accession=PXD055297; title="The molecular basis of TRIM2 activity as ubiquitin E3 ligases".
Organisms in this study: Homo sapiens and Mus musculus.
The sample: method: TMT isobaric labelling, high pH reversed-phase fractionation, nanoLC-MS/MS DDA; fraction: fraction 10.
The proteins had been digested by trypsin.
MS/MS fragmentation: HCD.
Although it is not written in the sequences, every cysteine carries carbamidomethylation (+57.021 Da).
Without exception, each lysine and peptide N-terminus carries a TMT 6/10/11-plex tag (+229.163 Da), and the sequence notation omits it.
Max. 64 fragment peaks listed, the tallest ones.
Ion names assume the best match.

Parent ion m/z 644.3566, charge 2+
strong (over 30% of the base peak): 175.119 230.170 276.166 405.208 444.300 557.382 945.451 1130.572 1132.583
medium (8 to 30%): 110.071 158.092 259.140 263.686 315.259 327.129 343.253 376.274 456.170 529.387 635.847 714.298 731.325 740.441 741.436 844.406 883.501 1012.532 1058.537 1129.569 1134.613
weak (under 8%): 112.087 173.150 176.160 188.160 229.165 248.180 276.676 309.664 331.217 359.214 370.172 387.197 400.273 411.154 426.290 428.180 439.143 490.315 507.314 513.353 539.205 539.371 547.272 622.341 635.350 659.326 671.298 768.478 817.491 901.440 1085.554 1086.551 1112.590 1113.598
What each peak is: y1 = 175.119 | y2 = 276.166 | y3 = 405.208 | y6 = 731.325 | y7 = 844.406 | y8 = 945.451 | b1 = 343.253 | b2 = 444.300 | b3 = 557.382 | b5 = 768.478 | b6 = 883.501 | b7 = 1012.532 | b8 = 1113.598 | y1-NH3 = 158.092 | y2-NH3 = 259.140 | y3-H2O = 387.197 | y6-NH3 = 714.298 | b2-H2O = 426.290 | b3-H2O = 539.371 | a1 = 315.259 | a3 = 529.387 | precursor-H2O 2+ = 635.350 | precursor-NH3 2+ = 635.847 | internal PND = 327.129 | internal PNDE = 456.170 | imm R-NH3 = 112.087 | intact tag = 230.170
Suggested sequence: ITLPNDETR (99%)
Modifications: only the fixed ones
Elemental formula: C52[13C]4H95N14[15N]O19
Intensity explained: 66%
Cleavages seen: 7 of 8
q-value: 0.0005
Measured neutral mass: 1286.699 Da